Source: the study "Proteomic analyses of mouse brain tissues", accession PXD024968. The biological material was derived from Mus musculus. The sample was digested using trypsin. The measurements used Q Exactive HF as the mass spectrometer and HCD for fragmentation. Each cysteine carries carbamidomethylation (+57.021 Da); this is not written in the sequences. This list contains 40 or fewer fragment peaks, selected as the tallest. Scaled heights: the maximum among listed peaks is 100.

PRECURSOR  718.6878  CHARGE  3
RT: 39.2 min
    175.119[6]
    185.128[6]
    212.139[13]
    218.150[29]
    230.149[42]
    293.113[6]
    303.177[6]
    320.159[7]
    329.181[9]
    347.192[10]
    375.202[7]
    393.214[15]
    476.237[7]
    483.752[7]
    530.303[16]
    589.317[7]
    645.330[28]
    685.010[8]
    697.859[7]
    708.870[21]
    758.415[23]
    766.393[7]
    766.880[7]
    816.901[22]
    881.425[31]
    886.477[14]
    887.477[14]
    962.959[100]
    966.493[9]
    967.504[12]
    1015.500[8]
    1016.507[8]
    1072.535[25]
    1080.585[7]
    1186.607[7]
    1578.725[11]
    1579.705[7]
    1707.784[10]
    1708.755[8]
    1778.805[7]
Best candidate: TKYETDAIQRTEELEEAK [99%]
PTMs: none; Molecular formula: C91H148N24O36
Peak annotations: internal-AI = 185.13, b2-H2O = 212.14, y2 = 218.15, b2 = 230.15, internal-YE = 293.11, y3-H2O = 329.18, y3 = 347.19, b3-H2O = 375.20, b3 = 393.21, y4 = 476.24, y5 = 589.32, b11-H2O(2+) = 645.33, y17(3+) = 685.01, y12(2+) = 708.87, y13(2+) = 766.39, y14(2+) = 816.90, y15(2+) = 881.43, y16(2+) = 962.96
Looks chimeric with: KKHADSVAELGEQIDNLQR, 3+, precursor 717.71. Ions: y1 = 175.12, y2 = 303.18, y4 = 530.30, y6 = 758.42, y7 = 886.48, b9 = 966.49, y9 = 1072.54